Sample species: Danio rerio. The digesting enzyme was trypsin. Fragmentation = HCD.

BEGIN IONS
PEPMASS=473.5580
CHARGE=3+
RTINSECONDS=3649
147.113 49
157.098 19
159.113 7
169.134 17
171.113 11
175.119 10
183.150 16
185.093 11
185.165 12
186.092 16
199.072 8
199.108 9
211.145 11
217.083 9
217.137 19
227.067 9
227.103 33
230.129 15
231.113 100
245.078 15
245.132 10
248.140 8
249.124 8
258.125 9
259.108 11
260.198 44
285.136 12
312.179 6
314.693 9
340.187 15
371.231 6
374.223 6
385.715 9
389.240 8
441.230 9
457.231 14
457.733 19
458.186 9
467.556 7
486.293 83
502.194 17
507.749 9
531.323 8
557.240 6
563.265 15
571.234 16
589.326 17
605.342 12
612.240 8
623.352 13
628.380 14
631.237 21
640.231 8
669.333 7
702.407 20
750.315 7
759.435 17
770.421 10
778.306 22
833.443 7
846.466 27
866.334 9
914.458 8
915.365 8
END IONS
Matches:
  QFEDEFHPELK, probability 99%
Precursor mass error: +0.5 ppm
Share of listed intensity explained: 50%
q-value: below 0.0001
Order not fixed by the main ion series: Q1-E3, D4-E5
Fragment ions:
147.11 → y1
199.11 → int PE-CO
217.08 → int ED-CO
227.07 → int ED-H2O
227.10 → int PE
245.08 → int ED
248.14 → a2
258.13 → b2-H2O
259.11 → b2-NH3
260.20 → y2
285.14 → int FH
312.18 → y5++
340.19 → int PEL
371.23 → y3-H2O
385.72 → y6++
389.24 → y3
441.23 → y7-H2O++
458.19 → b7-H2O++
467.56 → parent-H2O+++
486.29 → y4
502.19 → b4-H2O
507.75 → y8++
563.27 → y9-H2O++
571.23 → b9-H2O++
605.34 → y5-H2O
623.35 → y5
631.24 → b5-H2O
770.42 → y6
778.31 → b6-H2O
915.37 → b7-H2O